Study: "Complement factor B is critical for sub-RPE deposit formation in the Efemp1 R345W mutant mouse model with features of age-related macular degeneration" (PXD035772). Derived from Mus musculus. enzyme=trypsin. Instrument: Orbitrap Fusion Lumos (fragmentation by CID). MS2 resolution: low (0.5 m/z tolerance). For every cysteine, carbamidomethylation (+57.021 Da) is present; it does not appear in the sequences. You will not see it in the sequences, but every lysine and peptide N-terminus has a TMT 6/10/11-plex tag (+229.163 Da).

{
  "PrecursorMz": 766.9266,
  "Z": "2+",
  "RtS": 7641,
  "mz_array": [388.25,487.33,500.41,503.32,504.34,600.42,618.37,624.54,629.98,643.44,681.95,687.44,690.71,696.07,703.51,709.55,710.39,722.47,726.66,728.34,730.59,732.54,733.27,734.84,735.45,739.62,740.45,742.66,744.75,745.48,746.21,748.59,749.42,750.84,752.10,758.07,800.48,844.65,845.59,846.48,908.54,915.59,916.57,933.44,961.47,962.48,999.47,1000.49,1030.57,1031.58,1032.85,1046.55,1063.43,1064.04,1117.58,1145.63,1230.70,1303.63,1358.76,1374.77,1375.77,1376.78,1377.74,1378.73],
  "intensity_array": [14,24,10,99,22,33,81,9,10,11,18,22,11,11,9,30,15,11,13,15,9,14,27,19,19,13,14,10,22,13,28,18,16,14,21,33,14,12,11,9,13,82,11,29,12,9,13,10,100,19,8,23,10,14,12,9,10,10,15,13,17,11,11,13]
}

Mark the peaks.
503.32 is y4, 618.37 is y5 +D, 733.27 is y6 +D, 846.48 is y7 +I, 933.44 is y8 +S, 1046.55 is y9 +L, 1145.63 is y10 +V, 388.25 is b2 +GT, 487.33 is b3 +V, 600.42 is b4 +L, 687.44 is b5 +S, 800.48 is b6 +I, 915.59 is b7 +D, 1030.57 is b8 +D, 1117.58 is b9 +S, 1230.70 is b10 +L, 1358.76 is b11 +Q, 758.07 is prec-H2O++, 504.34 is y4 13C, 916.57 is b7 13C, 1031.58 is b8 13C

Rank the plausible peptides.
GTVLSIDDSLQR (confident, 99%)

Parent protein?
Desmoglein-1-alpha (Dsg1a, Q61495), residues 462 to 473; it is shared, with other genes numbering 1.

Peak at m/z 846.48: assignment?
That's y7 at m/z 846.48, in other words the last 7 residues (IDDSLQR), charge 1+.